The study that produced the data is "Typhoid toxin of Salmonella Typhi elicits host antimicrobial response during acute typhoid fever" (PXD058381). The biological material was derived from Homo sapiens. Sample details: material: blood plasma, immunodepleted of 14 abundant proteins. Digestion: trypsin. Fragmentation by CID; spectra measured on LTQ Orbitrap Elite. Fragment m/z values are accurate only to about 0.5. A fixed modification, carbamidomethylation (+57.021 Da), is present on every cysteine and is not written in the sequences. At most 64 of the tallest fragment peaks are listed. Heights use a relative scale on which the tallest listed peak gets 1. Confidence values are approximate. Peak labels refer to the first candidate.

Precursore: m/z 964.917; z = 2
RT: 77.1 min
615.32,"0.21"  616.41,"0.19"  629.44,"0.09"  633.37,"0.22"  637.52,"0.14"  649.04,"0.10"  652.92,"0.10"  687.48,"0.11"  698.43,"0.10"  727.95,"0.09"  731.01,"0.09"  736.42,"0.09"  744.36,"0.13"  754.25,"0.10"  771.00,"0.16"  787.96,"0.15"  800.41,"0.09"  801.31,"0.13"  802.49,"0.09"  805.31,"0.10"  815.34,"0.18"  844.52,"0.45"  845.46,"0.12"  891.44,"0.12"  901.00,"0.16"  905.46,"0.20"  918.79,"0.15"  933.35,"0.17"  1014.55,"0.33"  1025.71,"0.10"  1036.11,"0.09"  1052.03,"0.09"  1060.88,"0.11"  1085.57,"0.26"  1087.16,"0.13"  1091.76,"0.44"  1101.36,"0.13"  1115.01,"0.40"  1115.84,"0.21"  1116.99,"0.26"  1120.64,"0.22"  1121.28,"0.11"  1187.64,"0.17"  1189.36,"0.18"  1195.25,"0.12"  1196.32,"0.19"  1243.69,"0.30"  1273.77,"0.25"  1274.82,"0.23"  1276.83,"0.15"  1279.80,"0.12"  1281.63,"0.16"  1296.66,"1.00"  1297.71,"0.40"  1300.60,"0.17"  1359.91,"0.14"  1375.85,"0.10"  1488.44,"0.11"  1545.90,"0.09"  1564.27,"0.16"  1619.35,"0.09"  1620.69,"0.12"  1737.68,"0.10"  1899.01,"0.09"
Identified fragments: no ion series assigned
Putative IDs: none found